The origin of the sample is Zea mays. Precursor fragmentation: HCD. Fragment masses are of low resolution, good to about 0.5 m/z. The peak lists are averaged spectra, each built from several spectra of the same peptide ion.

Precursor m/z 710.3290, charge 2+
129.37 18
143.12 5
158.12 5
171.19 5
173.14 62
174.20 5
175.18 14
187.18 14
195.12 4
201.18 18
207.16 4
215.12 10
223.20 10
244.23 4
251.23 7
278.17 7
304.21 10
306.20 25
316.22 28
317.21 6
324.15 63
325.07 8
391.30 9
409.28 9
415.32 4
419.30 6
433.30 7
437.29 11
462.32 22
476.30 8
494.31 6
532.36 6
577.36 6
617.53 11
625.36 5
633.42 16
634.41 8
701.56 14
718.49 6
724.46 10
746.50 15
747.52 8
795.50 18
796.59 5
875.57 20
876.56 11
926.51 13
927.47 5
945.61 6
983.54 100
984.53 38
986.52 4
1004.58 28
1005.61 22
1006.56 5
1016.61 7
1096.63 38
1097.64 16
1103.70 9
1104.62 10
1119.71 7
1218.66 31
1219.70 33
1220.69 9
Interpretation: EGHIGMAFDVMGR (confidence 99%)
Elemental formula: C60H94N18O18S2
Bonds covered: 9 of 12
Assignments: 158.12 is y1-NH3; 175.18 is y1; 187.18 is b2; 215.12 is y2-NH3; 306.20 is b3-H2O; 324.15 is b3; 409.28 is a4; 419.30 is b4-H2O; 437.29 is b4; 462.32 is y4; 476.30 is b5-H2O; 494.31 is b5; 577.36 is y5; 617.53 is y11^2+; 625.36 is b6; 701.56 is prec-H2O^2+; 724.46 is y6; 795.50 is y7; 796.59 is y7 13C; 926.51 is y8; 927.47 is y8 13C; 983.54 is y9; 984.53 is y9 13C; 1096.63 is y10; 1097.64 is y10 13C